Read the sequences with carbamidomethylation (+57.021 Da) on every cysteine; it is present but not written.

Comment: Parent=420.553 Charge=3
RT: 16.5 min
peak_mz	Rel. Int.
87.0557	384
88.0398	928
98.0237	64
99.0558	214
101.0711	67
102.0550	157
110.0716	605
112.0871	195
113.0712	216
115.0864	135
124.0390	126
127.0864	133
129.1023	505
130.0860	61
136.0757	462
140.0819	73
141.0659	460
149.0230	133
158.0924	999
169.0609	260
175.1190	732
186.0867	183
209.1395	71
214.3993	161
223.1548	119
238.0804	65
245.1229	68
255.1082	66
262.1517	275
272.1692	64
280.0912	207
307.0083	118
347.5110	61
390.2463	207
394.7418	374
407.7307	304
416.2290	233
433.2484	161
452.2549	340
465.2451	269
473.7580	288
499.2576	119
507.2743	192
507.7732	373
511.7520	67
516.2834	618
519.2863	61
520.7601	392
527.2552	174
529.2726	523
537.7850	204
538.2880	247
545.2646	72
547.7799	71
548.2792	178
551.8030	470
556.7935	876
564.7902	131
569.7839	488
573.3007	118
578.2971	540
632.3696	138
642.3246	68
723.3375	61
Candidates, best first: no confident match

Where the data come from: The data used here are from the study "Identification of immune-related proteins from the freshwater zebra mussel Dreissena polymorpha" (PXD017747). Material from Dreissena polymorpha was analysed. Digestion was done with trypsin. Instrument used: Q Exactive HF.